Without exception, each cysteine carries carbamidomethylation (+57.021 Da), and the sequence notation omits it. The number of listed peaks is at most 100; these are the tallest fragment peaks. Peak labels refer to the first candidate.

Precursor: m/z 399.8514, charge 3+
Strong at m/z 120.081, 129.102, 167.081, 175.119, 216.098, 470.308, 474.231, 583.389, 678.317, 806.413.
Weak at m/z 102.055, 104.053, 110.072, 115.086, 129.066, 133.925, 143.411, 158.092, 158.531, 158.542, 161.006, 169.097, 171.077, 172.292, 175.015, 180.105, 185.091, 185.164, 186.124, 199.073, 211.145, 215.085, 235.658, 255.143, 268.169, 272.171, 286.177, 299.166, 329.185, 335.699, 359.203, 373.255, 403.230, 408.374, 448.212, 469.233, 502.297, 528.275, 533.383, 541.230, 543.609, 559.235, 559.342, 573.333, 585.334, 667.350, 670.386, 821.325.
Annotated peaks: y_1 +R 175.119, y_2 +P 272.171, y_3 +S 359.203, y_3²⁺ 180.105, y_4 +D 474.231, y_6 +GF 678.317, y_7 +K 806.413, y_8²⁺ +M 469.233, y_1-NH3 158.092, y_2-NH3 255.143, b_5-H2O 559.235, b_7-H2O 821.325, a_1 102.055, imm. M 104.053, imm. F 120.081
Top candidate: EMMKGFDSPR (0.99)
Modifications: none
Calculated mass: 1196.5318 Da
Precursor error: +0.5 ppm
Matched intensity: 32%
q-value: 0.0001
Protein: Phosphoenolpyruvate synthase (ppsA, P23538)
Residues: 543-552
Organism: Escherichia coli
Residues whose order the peaks leave open: E1-M2, G5-F6

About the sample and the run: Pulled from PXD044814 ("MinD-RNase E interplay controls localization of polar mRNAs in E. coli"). Sample source (organism): Escherichia coli. Conditions of this sample: strain: chi1488 (minicell-producing); material: minicells (cell poles); extract: anti-GFP pull-down of MS2-GFP-bound RNA, on-bead tryptic digest. Peptides were produced with trypsin as the protease. The instrument in this experiment was Q Exactive Plus. Note that fragments of known charge are reported as if singly charged.